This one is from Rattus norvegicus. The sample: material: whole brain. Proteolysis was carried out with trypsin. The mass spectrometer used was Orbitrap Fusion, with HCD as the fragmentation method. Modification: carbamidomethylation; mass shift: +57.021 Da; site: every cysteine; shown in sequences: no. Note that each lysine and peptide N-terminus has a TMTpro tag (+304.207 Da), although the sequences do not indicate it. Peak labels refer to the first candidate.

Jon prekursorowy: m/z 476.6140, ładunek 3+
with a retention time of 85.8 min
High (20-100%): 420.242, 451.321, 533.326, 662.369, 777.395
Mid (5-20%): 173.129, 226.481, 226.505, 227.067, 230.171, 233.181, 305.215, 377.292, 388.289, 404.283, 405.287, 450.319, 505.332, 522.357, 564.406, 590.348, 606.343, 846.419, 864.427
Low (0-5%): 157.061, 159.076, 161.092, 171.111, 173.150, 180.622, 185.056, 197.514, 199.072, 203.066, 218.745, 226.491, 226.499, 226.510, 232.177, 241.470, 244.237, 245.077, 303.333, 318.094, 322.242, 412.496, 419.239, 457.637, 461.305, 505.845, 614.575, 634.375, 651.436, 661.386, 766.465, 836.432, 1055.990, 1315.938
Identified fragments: 451.321 -> y1, 564.406 -> y2, 651.436 -> y3, 766.465 -> y4, 420.242 -> b1, 533.326 -> b2, 662.369 -> b3, 777.395 -> b4, 864.427 -> b5, 846.419 -> b5-18, 505.332 -> a2, 634.375 -> a3, 836.432 -> a5, 185.056 -> internal-DS-18, 203.066 -> internal-DS, 227.067 -> internal-ED-18, 245.077 -> internal-ED, 305.215 -> cleaved tag
Sequence: DIEDSIK (0.98)
PTMs: only the fixed ones; Intensity explained: 68%; Backbone bonds with an ion: 6 of 6; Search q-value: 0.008; Species: Rattus norvegicus; Order taken from the database: none